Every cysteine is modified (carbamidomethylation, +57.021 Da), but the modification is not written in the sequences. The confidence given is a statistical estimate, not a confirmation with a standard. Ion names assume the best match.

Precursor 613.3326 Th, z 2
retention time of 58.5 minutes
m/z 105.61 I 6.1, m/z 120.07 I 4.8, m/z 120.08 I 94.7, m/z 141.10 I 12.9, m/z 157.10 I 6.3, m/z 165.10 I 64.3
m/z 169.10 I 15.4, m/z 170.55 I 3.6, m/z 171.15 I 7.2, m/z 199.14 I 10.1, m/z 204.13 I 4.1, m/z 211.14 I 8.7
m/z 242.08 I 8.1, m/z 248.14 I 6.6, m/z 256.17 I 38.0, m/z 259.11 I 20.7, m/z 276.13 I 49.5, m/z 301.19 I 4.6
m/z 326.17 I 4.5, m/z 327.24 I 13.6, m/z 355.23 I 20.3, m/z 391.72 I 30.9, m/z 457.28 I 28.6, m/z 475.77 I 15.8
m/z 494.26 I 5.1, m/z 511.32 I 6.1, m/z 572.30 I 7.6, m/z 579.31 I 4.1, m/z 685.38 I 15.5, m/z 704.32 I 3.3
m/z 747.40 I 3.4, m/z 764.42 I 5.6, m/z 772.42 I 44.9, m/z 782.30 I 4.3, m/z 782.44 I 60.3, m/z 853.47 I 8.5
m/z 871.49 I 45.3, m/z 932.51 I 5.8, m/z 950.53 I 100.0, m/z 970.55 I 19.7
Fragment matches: 950.53 [y10] | 120.08 [imm F] | 782.44 [y8] | 276.13 [b2] | 391.72 [y8 2+] | 457.28 [y5] | 259.11 [b2-NH3] | 475.77 [y10 2+] | 685.38 [y7] | 169.10 [internal PA] | 141.10 [internal PA-CO] | 211.14 [internal PL] | 853.47 [y9] | 572.30 [y6] | 248.14 [a2] | 157.10 [internal VG] | 932.51 [y10-H2O] | 764.42 [y8-H2O] | 494.26 [internal PAPLD] | 326.17 [internal PLD] | 579.31 [internal PLDGPV] | 204.13 [y2]
Candidates:
- FQPAPLDGPVGK (confidence 99%)
Mods: none
Molecular formula: C57H88N14O16
Error: +0.3 ppm
Matched intensity: 62%
From protein: Phosphatidic acid phosphatase type 2/haloperoxidase domain-containing protein (AXG93_909s1160, A0A176VHM0)
Location: 155-166
Organism: Marchantia polymorpha
Stretches of unproven order: F1-Q2, G8-V10, G11-K12

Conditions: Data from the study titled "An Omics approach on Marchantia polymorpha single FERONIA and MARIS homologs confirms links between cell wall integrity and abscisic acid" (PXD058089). This sample is of Marchantia polymorpha origin. Experimental condition: run type: fraction series; material: thallus with rhizoids; pooled conditions: Tak-1, Tak-2, Mpfer-1, Mpmri-1; extract: strong cation exchange fractionation; fraction: SCX fraction 5. Digestion: trypsin. The spectra come from Q Exactive Plus, and fragmentation was by HCD.